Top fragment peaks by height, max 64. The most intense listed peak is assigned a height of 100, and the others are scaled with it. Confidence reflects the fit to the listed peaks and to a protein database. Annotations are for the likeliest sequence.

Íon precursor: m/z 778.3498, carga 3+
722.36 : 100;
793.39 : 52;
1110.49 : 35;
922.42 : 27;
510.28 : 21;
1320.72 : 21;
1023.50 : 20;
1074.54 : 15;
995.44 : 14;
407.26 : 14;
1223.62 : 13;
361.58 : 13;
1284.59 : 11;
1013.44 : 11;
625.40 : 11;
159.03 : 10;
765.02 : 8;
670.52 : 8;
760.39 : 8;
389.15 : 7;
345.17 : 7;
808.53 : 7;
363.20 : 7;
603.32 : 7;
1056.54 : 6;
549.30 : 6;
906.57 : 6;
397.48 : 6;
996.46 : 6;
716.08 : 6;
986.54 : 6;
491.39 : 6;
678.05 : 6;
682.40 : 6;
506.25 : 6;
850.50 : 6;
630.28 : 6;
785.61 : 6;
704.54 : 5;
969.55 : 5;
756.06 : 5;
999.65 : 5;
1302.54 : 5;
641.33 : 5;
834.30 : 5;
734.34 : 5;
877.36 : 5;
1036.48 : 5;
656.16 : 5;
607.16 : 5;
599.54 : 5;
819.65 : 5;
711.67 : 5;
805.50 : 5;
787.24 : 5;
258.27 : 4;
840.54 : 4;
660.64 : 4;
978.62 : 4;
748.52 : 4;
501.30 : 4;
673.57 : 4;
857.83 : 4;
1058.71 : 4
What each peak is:
y3 363.20
y4 510.28
y5 625.40
y6 722.36
y6^2 361.58
y7 793.39
y8 922.42
y9 1023.50
y12 1320.72
b3 407.26
b4 506.25
b7 850.50
b8 1013.44
b18^2 1036.48
y3-H2O 345.17
b3-H2O 389.15
b8-H2O 995.44
y10 or b9 1110.49
y11 or b10 1223.62
Imm-W 159.03
Proposed peptide: GYWVDNDYPLSTEAPDFTSR
Confidence: 0.99
Chemical formula: C105H145N25O36 | Calculated mass: 2332.0284 Da | Precursor mass error: -0.4 ppm | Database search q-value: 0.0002 | Measured neutral mass: 2332.028 Da | Order not shown by the fragments: G1-W3, D5-D7, P9-S11, S19-R20

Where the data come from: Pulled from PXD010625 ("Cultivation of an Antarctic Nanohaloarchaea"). Sample details: run type: fraction series; organism: Candidatus Nanohaloarchaeum antarcticus with Halorubrum lacusprofundi (enrichment co-culture); material: cells (whole cell protein extract); extract: SDS-PAGE gel slice, in-gel trypsin digest; fraction: gel slice below 52 kDa. The peptides come from proteins digested with trypsin. Mass spectrometer: Orbitrap Fusion Lumos. Fragment masses are of low resolution, good to about 0.5 m/z.